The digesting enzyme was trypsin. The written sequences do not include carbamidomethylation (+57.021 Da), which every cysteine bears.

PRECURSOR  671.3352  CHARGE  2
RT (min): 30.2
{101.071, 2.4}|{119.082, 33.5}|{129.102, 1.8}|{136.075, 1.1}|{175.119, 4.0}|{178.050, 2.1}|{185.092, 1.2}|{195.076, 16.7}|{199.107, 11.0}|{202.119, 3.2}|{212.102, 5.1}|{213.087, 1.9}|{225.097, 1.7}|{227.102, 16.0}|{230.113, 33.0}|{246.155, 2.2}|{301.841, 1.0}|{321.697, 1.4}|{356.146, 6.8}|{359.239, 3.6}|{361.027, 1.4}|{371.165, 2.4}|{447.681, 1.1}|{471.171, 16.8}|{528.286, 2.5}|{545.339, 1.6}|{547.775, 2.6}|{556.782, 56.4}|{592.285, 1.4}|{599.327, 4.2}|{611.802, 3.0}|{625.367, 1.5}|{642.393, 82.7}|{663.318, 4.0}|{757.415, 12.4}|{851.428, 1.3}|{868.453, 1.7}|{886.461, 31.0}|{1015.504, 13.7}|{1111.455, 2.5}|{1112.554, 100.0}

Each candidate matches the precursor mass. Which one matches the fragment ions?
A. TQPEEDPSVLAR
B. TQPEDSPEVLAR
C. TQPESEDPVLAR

Candidate A.

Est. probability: 0.99
Peaks accounted for: imm. Q 101.071 | y1 175.119 | int PS 185.092 | int PE-CO 199.107 | a2 202.119 | b2-H2O 212.102 | b2-NH3 213.087 | int PE 227.102 | b2 230.113 | y2 246.155 | y6^2 321.697 | int PEE 356.146 | y3 359.239 | int PEED 471.171 | y5 545.339 | y10-H2O^2 547.775 | y10^2 556.782 | y11-H2O^2 611.802 | y6-NH3 625.367 | y6 642.393 | y7 757.415 | y8-H2O 868.453 | y8 886.461 | y9 1015.504 | y10 1112.554